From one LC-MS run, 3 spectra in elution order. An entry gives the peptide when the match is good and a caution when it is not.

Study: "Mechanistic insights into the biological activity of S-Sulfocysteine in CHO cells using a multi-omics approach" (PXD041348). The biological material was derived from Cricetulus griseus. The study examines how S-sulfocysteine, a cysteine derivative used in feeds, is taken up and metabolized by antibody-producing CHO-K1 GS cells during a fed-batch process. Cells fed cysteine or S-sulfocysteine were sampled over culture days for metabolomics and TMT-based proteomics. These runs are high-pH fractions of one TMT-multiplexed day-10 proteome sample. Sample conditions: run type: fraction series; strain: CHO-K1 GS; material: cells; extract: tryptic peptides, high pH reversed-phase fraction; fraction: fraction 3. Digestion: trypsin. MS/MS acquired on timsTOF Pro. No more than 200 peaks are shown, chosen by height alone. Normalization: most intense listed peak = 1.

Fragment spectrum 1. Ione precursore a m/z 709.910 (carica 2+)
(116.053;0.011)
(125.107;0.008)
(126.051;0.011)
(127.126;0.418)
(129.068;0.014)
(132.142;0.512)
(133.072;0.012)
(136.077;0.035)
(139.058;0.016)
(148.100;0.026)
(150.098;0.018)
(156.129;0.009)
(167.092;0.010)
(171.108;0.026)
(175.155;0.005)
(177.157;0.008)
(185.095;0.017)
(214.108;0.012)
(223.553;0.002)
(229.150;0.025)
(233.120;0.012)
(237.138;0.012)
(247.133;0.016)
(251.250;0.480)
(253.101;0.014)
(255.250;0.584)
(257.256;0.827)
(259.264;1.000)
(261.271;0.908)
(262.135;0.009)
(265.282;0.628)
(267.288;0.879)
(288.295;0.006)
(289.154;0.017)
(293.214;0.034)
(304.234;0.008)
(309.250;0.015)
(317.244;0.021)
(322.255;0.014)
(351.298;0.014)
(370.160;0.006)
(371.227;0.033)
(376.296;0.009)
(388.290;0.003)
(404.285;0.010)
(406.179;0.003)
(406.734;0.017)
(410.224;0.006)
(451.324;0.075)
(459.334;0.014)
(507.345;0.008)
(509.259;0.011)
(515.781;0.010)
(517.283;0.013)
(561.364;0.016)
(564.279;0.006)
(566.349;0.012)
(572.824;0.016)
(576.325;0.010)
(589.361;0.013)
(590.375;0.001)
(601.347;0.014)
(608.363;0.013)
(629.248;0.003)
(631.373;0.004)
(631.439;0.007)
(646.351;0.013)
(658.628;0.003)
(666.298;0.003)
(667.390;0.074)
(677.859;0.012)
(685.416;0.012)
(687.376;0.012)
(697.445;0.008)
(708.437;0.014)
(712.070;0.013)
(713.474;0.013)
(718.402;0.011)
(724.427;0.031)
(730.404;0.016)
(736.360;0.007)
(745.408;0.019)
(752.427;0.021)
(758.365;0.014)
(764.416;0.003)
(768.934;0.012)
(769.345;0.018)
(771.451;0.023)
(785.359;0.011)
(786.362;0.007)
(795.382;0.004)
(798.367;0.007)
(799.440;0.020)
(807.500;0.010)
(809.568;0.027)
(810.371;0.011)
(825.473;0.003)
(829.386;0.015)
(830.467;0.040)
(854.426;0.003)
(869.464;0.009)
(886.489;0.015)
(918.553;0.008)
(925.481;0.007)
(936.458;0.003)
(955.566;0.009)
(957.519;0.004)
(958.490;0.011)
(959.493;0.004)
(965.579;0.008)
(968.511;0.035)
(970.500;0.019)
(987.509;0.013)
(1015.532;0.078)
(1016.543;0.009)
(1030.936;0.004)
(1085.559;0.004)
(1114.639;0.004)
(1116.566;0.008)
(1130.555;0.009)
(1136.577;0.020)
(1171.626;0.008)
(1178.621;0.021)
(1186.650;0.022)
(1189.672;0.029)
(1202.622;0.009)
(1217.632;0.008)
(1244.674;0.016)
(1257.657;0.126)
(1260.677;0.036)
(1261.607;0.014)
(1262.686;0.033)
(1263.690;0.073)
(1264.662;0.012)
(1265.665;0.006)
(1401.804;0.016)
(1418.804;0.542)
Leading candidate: [TMTpro]-VGQYTDK[TMTpro]
Assignment confidence: 90%
Modifications: a TMTpro tag on the N-terminus and a TMTpro tag on K7 | Formula: C51[13C]14H105N11[15N]4O19 | Backbone bonds with an ion: 5 of 6 | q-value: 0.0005 | Neutral mass: 1417.805 Da
Annotated peaks: [(127.13, "tag reporter"), (132.14, "tag reporter"), (136.08, "imm. Y"), (376.30, "a1"), (404.29, "b1"), (406.73, "y4-H2O++"), (451.32, "y1"), (561.36, "a3"), (566.35, "y2"), (589.36, "b3"), (667.39, "y3"), (752.43, "b4"), (830.47, "y4"), (968.51, "b6"), (1015.53, "y6"), (1016.54, "y6 isotope")]

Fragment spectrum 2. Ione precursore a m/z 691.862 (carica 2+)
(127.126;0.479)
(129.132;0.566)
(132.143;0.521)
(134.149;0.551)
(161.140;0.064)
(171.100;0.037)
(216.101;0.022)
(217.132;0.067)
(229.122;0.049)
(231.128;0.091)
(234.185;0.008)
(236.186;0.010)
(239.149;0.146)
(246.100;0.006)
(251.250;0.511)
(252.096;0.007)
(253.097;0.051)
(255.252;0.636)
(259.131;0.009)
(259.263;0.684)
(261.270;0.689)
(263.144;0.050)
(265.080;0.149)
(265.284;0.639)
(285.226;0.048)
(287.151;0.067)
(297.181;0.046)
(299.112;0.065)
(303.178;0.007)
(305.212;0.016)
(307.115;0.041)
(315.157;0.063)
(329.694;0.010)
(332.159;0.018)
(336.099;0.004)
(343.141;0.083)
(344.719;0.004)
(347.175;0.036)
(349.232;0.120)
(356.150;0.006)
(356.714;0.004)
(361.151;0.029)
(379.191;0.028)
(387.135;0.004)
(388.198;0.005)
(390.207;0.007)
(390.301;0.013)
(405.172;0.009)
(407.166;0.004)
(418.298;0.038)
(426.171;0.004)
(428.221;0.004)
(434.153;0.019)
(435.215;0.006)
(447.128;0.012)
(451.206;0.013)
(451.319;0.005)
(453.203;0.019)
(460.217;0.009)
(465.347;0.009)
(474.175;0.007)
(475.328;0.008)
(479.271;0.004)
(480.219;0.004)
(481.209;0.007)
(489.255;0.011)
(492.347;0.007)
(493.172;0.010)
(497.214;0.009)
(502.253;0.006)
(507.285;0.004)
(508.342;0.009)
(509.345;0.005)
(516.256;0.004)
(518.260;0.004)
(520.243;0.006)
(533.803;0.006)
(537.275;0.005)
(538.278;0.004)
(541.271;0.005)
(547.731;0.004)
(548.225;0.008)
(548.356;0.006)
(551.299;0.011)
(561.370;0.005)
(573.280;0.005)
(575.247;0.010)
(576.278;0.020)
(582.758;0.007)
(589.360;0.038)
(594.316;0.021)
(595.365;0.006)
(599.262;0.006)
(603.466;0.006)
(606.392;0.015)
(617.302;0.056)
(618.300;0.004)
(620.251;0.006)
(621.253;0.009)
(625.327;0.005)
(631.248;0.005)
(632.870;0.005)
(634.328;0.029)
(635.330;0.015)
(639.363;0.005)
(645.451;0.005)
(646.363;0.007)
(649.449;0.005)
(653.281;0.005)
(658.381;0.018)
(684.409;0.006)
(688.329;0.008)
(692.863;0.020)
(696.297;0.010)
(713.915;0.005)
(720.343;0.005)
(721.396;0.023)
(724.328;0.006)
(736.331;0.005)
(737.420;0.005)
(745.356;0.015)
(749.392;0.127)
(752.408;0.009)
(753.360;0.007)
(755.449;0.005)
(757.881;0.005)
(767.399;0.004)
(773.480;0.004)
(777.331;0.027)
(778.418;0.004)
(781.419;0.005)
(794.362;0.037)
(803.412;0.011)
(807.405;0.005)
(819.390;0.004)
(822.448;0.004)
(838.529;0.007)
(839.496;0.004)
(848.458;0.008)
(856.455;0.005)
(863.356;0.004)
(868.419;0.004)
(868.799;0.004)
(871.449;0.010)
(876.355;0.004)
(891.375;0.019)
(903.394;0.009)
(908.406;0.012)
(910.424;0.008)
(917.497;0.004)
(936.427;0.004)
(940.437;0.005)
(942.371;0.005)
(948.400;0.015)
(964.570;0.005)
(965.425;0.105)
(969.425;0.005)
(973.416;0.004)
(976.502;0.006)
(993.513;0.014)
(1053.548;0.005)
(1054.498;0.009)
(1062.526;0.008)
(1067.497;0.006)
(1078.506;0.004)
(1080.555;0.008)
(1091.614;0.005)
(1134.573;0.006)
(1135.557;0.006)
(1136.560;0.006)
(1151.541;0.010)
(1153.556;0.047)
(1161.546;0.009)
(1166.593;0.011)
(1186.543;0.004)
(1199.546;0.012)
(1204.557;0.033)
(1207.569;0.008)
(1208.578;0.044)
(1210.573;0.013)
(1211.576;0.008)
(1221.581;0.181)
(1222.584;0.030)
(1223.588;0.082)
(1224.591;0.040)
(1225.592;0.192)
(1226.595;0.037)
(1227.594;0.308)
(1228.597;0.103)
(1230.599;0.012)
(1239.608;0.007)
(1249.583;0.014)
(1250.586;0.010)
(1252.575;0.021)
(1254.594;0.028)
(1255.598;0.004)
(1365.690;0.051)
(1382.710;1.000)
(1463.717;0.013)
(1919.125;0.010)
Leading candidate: [TMTpro]-IGNC[Carbamidomethyl]PFSQR
Assignment confidence: 90%
Modifications: a TMTpro tag on the N-terminus and carbamidomethylation on C4 | Formula: C53[13C]7H96N16[15N]2O17S | Backbone bonds with an ion: 7 of 8 | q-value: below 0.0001 | Neutral mass: 1381.709 Da
Annotated peaks: [(127.13, "tag reporter"), (129.13, "tag reporter"), (132.14, "tag reporter"), (134.15, "tag reporter"), (303.18, "y2"), (305.21, "tag ion"), (390.21, "y3"), (390.30, "a1"), (418.30, "b1"), (537.28, "y4"), (538.28, "y4 isotope"), (561.37, "a3"), (589.36, "b3"), (617.30, "y5-NH3"), (618.30, "y5-NH3 isotope"), (634.33, "y5"), (635.33, "y5 isotope"), (721.40, "a4"), (749.39, "b4"), (777.33, "y6-NH3"), (794.36, "y6"), (891.38, "y7-NH3"), (908.41, "y7"), (948.40, "y8-NH3"), (965.43, "y8"), (993.51, "b6"), (1062.53, "b7-H2O"), (1080.56, "b7"), (1382.71, "prec")]

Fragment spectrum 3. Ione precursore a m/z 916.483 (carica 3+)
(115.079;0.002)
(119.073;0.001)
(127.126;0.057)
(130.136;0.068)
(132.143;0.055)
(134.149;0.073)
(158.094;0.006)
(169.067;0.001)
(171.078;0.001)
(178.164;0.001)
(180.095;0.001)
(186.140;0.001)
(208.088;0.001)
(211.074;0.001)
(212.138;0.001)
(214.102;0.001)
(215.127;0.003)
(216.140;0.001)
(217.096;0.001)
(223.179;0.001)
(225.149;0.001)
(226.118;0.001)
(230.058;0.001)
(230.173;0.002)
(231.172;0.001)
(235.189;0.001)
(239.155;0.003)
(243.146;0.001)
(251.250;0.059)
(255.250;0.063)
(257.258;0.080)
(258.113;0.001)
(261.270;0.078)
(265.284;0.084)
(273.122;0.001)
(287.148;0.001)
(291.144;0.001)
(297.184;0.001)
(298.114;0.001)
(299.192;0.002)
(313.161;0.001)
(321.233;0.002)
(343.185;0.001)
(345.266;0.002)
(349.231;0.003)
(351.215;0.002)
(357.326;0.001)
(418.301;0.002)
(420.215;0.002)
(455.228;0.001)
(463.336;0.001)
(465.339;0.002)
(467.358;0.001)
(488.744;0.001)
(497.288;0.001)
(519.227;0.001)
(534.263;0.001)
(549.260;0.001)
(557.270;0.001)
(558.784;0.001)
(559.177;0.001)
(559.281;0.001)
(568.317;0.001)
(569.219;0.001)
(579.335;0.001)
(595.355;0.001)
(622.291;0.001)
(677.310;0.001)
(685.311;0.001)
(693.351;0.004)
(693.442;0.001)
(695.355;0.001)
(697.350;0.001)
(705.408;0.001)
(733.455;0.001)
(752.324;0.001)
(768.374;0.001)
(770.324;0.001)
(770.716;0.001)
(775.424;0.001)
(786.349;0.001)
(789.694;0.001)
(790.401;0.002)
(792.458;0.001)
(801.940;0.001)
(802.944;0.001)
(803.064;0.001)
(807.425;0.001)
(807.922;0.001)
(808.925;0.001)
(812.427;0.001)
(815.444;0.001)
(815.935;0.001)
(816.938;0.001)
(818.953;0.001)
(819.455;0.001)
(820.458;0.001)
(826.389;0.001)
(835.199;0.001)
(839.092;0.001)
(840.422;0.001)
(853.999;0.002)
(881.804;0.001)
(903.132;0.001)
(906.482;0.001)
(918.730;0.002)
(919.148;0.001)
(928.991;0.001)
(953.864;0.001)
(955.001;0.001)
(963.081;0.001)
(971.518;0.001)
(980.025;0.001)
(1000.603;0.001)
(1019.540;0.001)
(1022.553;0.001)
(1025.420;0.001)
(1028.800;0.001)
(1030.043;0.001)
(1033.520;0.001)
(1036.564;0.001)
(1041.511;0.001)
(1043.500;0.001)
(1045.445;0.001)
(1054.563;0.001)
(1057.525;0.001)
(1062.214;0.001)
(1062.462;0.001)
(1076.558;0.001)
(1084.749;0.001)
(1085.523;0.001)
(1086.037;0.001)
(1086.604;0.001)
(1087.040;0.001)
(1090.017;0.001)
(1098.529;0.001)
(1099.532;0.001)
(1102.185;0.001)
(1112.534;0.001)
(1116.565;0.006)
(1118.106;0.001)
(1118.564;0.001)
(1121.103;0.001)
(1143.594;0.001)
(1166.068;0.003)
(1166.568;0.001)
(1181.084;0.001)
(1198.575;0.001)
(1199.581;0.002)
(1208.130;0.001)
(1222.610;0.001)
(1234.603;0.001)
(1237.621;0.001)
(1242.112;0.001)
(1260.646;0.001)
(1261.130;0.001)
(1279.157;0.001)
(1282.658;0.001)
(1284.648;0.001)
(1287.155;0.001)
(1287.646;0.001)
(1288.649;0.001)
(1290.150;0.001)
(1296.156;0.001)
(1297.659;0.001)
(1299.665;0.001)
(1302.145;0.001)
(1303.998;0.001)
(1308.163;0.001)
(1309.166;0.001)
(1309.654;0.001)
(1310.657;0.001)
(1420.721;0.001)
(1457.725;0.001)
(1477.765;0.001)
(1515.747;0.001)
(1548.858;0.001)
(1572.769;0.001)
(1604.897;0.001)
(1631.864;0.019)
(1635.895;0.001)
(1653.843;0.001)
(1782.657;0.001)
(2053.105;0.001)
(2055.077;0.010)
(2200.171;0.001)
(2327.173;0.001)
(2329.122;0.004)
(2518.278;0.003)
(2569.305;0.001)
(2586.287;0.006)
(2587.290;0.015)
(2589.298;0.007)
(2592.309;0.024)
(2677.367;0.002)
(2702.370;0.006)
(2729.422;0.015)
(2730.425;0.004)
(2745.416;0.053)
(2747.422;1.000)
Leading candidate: [TMTpro]-IC[Carbamidomethyl]DFSNASK[TMTpro]PQTIQESTGR
Assignment confidence: 60%
Neutral mass: 2746.427 Da
Annotated peaks: [(127.13, "tag reporter"), (130.14, "tag reporter"), (132.14, "tag reporter"), (134.15, "tag reporter"), (158.09, "y1-NH3"), (418.30, "b1"), (420.22, "y4"), (549.26, "y5"), (558.78, "y10++"), (677.31, "y6"), (693.35, "b3"), (790.40, "y7"), (807.43, "b9-H2O++"), (807.92, "b9-NH3++"), (812.43, "a4"), (840.42, "b4"), (928.99, "b11++"), (1019.54, "y16-NH3++"), (1041.51, "b6"), (1076.56, "y17-H2O++"), (1112.53, "b7"), (1116.57, "y10"), (1199.58, "b8"), (1208.13, "b16++"), (1287.16, "b18++"), (1287.65, "b18++ isotope"), (1548.86, "y11"), (1631.86, "b9"), (1635.90, "y12"), (2053.11, "b13-H2O"), (2055.08, "y16"), (2747.42, "prec")]